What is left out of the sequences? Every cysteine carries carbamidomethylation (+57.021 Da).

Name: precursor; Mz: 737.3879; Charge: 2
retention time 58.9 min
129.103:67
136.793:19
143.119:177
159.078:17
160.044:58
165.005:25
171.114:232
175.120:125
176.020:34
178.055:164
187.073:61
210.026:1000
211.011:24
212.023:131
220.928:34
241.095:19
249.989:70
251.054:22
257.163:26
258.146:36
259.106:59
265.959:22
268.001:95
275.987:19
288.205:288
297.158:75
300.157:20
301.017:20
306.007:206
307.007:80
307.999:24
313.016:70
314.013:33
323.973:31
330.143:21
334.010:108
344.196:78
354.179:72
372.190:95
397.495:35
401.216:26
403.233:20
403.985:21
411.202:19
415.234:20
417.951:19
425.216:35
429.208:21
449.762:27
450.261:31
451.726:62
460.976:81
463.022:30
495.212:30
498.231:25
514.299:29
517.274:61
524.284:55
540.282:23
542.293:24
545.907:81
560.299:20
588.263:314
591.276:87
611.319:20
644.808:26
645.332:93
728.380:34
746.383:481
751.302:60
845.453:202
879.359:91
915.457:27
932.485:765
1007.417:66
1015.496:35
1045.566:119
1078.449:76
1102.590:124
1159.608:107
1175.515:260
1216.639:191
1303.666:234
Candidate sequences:
#1 VASGGGLSVTQNDIR, probability 99%
Modified residues: none
Elemental formula: C60H104N20O23
Precursor error: +2.0 ppm
Matched intensity: 49%
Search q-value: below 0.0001
Annotated peaks: 175.120 -> y1 +R, 288.205 -> y2 +I, 403.233 -> y3 +D, 517.274 -> y4 +N, 645.332 -> y5 +Q, 746.383 -> y6 +T, 845.453 -> y7 +V, 932.485 -> y8 +S, 1045.566 -> y9 +L, 1102.590 -> y10 +G, 1159.608 -> y11 +G, 1216.639 -> y12 +G, 1303.666 -> y13 +S, 171.114 -> b2 +VA, 258.146 -> b3 +S, 372.190 -> b5 +GG, 429.208 -> b6 +G, 542.293 -> b7 +L, 915.457 -> y8-NH3, 297.158 -> b4-H2O, 354.179 -> b5-H2O, 411.202 -> b6-H2O, 524.284 -> b7-H2O, 611.319 -> b8-H2O, 143.119 -> a2, 344.196 -> a5, 401.216 -> a6, 514.299 -> a7, 728.380 -> precursor-H2O^2+, 159.078 -> internal AS, 259.106 -> internal SGGG

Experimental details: The proteins had been digested by trypsin. Data were collected on Q Exactive.